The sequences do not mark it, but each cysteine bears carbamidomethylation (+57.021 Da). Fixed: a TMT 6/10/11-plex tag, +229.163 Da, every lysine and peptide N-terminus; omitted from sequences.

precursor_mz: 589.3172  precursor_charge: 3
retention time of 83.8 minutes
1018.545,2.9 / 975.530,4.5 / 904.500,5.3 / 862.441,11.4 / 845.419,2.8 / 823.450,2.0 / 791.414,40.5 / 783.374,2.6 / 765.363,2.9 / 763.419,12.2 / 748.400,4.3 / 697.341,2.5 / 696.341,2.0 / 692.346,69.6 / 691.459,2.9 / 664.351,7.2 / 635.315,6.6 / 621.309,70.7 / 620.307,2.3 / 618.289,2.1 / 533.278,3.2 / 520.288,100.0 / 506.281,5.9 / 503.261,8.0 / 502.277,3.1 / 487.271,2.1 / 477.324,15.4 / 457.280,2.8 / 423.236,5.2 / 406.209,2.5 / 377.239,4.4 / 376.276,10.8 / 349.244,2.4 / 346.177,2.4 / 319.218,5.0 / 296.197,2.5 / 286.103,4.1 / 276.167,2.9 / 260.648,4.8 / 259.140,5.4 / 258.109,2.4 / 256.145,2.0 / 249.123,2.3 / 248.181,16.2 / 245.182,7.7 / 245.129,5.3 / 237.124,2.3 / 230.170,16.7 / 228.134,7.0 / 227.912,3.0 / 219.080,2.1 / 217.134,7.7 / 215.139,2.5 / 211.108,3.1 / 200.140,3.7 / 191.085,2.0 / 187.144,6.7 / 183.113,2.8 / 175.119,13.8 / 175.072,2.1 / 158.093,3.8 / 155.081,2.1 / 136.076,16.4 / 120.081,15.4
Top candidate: FEDAVINLDPFTR
Confidence: firm, 99%
Could also be: nothing close
PTMs: only the fixed ones
Molecular formula: C78[13C]4H125N18[15N]O24
Theoretical neutral mass: 1764.9249 Da
Error: +2.7 ppm
Matched intensity: 77%
Bonds covered: 12 of 12
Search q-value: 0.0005
Taxon: Homo sapiens
Fragment matches:
520.288: y4
621.309: b3
692.346: b4
791.414: b5
230.170: tag ion
120.081: imm(F)
175.119: y1
763.419: a5
862.441: y7
503.261: y4-NH3
217.134: internal-PF-CO
664.351: a4
228.134: internal-IN
635.315: y5
506.281: b2
259.140: y2-NH3
245.129: internal-PF
904.500: b6
423.236: y3
260.648: y4++
975.530: y8
377.239: b1
748.400: y6
158.093: y1-NH3
200.140: internal-IN-CO
502.277: y4-H2O
276.167: y2
1018.545: b7
845.419: y7-NH3
406.209: y3-NH3
349.244: a1
346.177: internal-PFT
249.123: internal-FT
618.289: y5-NH3

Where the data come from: This one is from Homo sapiens. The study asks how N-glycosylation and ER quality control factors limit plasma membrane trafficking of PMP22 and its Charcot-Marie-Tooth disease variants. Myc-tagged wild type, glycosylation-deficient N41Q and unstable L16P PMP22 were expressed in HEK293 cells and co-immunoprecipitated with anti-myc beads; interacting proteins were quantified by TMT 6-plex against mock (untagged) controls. The proteins had been digested by trypsin. The peptide ions were fragmented by HCD.